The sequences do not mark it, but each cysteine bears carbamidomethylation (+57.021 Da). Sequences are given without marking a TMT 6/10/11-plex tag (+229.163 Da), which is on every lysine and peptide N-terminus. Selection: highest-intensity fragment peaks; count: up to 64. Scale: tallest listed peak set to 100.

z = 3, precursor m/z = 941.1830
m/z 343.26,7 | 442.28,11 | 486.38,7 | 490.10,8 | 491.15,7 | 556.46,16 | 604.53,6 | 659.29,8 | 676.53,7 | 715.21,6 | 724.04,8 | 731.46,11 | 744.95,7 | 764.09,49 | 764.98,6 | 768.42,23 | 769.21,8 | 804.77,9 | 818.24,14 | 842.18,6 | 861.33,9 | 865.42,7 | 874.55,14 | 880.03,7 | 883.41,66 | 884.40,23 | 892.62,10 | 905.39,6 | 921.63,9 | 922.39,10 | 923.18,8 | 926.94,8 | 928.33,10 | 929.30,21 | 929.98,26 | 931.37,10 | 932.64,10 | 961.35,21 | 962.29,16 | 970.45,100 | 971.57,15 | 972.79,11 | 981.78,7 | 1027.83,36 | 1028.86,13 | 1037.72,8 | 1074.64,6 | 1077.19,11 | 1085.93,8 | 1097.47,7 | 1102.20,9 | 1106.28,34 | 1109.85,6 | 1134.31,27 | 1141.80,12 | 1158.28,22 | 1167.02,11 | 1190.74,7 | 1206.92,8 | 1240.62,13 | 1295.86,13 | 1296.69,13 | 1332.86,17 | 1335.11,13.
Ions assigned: no assignments
Hits: unknown
Measured neutral mass: 2820.527 Da

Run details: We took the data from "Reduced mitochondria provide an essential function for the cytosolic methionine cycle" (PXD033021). Source organism: Paratrimastix pyriformis. Experimental condition: material: cells; tmt channels: differential centrifugation subcellular fractions (LOPIT). Enzymatic digestion was performed using trypsin. Measured on Orbitrap Fusion (CID). Fragments were measured at unit resolution, so match them within 0.5 m/z.